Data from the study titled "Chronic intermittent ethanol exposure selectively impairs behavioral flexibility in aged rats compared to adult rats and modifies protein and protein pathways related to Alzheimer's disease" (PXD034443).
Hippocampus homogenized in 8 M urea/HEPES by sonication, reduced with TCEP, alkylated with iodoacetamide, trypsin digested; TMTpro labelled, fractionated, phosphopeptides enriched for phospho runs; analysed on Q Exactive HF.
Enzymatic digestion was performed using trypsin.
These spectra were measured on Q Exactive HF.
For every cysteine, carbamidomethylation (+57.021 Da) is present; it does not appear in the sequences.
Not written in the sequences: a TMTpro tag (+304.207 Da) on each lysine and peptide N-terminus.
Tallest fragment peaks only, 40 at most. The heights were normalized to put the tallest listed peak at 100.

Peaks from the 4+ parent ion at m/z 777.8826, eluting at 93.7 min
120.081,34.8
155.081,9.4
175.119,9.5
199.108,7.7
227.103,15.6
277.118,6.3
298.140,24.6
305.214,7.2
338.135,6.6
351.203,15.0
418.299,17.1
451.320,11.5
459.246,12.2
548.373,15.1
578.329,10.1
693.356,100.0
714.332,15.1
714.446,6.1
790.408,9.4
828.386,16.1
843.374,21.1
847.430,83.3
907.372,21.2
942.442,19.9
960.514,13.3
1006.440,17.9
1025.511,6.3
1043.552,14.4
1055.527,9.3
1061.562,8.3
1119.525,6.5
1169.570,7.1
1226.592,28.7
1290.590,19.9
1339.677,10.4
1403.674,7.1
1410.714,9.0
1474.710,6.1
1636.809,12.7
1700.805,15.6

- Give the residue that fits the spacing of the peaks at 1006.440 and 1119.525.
  Subtraction gives 113.085, which matches the residue mass of leucine or isoleucine (L/I) (113.084).

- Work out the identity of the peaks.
  175.119 = y1 +R, 459.246 = y3 +FH, 907.372 = y7, 1006.440 = y8 +V, 1119.525 = y9 +L, 1290.590 = y11 +GN, 1403.674 = y12 +L, 1474.710 = y13 +A, 1700.805 = y15 +PE, 418.299 = b1 +I, 578.329 = b2 +C, 693.356 = b3 +D, 790.408 = b4 +P, 847.430 = b5 +G, 960.514 = b6 +L, 1061.562 = b7 +T, 714.332 = y6-CH4SO, 843.374 = y7-CH4SO, 942.442 = y8-CH4SO, 1055.527 = y9-CH4SO, 1169.570 = y10-CH4SO, 1226.592 = y11-CH4SO, 1339.677 = y12-CH4SO, 1410.714 = y13-CH4SO, 1636.809 = y15-CH4SO, 1043.552 = b7-H2O, 155.081 = internal-PG, 199.108 = internal-EP-CO, 227.103 = internal-EP, 277.118 = internal-FE, 298.140 = internal-PEA, 120.081 = F immonium, 305.214 = cleaved tag

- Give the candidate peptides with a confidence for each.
  ICDPGLTAFEPEALGNLVEGM(+15.99)DFHR
Estimated probability: 99%
Close rivals: nothing close

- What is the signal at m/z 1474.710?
  m/z 1474.710, ion y13, the last 13 residues (ALGNLVEGMDFHR), charge 1+.

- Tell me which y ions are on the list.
  y1, y3, y7, y8, y9, y11, y12, y13 and y15.

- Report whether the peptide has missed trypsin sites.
  Zero.